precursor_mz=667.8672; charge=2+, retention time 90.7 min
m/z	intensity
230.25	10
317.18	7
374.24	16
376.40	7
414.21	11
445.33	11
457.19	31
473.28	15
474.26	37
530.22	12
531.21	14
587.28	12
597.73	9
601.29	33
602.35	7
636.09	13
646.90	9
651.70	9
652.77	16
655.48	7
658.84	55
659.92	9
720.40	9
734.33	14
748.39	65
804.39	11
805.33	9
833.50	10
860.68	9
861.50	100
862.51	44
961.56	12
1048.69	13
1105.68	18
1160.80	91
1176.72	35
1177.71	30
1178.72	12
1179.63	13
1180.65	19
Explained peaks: 474.26: y(4); 587.28: y(5); 734.33: y(6); 961.56: y(9); 1048.69: y(10); 374.24: b(2); 473.28: b(3); 530.22: b(4); 601.29: b(5); 748.39: b(6); 861.50: b(7); 1160.80: b(10); 457.19: y(4)-NH3; 445.33: a(3); 720.40: a(6); 833.50: a(7); 658.84: parent-H2O(2+); 602.35: b(5) 13C
ID: (+229.16)-GSVGAFLPSDR
Match confidence: 99%
Runners-up: none found
Modifications: a TMT 6/10/11-plex tag on the N-terminus | Bonds covered: 8 of 10 | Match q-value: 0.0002 | Protein: Uncharacterized protein (PAPYR_6470, A0ABQ8UKE6) | Taxon: Paratrimastix pyriformis | Residues the ladder does not order: P8-D10

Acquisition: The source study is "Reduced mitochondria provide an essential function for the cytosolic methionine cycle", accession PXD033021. The sample derives from Paratrimastix pyriformis. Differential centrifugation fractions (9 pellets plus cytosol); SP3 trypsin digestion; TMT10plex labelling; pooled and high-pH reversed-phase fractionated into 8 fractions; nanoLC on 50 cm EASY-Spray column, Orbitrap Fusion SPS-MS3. Sample conditions: material: cells; tmt channels: differential centrifugation subcellular fractions (LOPIT). Proteins were digested with trypsin. These are CID spectra acquired on Orbitrap Fusion. Fragment masses are of low resolution, good to about 0.5 m/z.